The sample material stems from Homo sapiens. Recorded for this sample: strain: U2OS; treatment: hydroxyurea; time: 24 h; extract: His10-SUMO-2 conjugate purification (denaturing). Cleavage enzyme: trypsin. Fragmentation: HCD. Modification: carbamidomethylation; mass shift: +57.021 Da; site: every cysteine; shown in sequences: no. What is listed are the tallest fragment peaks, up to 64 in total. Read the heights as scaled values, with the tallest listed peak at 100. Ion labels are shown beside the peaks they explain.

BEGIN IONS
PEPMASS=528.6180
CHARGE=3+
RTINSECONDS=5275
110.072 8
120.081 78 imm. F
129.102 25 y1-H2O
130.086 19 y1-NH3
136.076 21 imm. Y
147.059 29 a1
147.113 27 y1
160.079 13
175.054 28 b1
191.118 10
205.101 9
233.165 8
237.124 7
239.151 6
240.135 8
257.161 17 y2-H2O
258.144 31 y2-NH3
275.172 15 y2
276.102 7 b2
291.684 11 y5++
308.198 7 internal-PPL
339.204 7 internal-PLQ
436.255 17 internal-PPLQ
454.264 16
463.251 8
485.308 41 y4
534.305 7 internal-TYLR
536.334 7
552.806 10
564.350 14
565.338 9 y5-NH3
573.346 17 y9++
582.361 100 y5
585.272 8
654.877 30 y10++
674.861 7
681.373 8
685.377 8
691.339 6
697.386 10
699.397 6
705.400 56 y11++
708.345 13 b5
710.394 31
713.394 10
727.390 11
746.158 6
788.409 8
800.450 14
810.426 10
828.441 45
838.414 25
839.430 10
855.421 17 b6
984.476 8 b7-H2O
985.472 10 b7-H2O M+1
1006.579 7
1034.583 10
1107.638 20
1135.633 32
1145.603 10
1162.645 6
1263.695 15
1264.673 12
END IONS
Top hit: [+43.0058]-MTYLRFFPPLQK 99%
Modified residues: carbamylation on the N-terminus | Monoisotopic mass: 1582.8330 Da | Bond coverage: 9 of 11 | From protein: Zinc finger MYM-type protein 4 (ZMYM4, Q5VZL5) | Protein positions: 1420-1431 | Observed mass: 1582.832 Da